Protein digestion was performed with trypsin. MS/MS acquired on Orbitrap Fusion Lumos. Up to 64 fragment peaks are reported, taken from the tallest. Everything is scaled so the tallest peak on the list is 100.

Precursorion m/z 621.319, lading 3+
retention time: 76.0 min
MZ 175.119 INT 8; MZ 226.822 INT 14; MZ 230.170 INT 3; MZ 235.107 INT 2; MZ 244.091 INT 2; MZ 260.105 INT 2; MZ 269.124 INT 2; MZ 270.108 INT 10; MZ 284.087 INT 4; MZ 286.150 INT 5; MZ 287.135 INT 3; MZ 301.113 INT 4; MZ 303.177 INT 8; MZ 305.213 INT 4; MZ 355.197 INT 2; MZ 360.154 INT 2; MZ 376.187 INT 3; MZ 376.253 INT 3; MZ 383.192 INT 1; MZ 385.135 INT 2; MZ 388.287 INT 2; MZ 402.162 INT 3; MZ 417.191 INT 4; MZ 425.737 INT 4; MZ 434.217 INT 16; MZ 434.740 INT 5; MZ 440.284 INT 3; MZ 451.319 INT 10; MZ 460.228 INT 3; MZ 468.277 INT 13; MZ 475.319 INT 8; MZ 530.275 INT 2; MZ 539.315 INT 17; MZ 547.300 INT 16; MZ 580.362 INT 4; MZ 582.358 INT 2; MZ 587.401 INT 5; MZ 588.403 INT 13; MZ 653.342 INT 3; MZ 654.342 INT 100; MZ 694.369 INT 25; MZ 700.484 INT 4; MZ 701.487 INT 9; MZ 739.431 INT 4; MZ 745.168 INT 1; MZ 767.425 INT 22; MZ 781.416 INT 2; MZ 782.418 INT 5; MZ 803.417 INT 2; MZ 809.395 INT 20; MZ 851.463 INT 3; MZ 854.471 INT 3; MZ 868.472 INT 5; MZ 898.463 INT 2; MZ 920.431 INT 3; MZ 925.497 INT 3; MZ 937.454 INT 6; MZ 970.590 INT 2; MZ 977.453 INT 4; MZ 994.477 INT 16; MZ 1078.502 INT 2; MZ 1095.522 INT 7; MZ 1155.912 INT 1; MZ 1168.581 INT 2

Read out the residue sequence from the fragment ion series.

Neutral precursor mass: 1860.935 Da, from m/z 621.319 at charge 3+.

y series (read from the C-terminus; start 19.018, water plus a proton):
y1 175.119: +156.101 = R
y2 303.177: +128.058 = Q
y3 434.217: +131.040 = M
y4 547.300: +113.083 = L/I
y5 694.369: +147.069 = F
y6 809.395: +115.026 = D
y7 937.454: +128.059 = Q
y8 994.477: +57.023 = G
y9 1095.522: +101.045 = T
Gap between the last y ion and the whole peptide (MH+): 766.42 = a gap (residues unknown)

Start at 1.007 (a proton) and follow the b series from the N-terminus:
b1 468.277: +467.270 = Y with the terminal +304.21
b2 539.315: +71.038 = A
b3 654.342: +115.027 = D
b4 767.425: +113.083 = L/I
b5 868.472: +101.047 = T
b6 925.497: +57.025 = G
b8 1168.581: +243.084 = a gap, perhaps D + Q, or E + N, or G + W

Matched to (+304.21)-YADITGQDFLMQR, 1860.936 Da calc. These steps cannot tell L from I.

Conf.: confident
Assigned peaks: y1 +R 175.119; y2 +Q 303.177; y3 +M 434.217; y4 +L 547.300; y5 +F 694.369; y6 +D 809.395; y7 +Q 937.454; y8 +G 994.477; y9 +T 1095.522; b1 +(+304.21)-Y 468.277; b2 +A 539.315; b3 +D 654.342; b4 +I 767.425; b5 +T 868.472; b6 +G 925.497; b8 +QD 1168.581; y2-NH3 286.150; y3-NH3 417.191; y4-NH3 530.275; y7-NH3 920.431; y7-H2O^2 460.228; y8-NH3 977.453; y9-NH3 1078.502; a1 440.284; a4 739.431; QD internal 244.091; MQ internal 260.105; TGQ-H2O internal 269.124; TGQ internal 287.135; GQD internal 301.113; DFL internal 376.187; TGQD internal 402.162; intact tag 305.213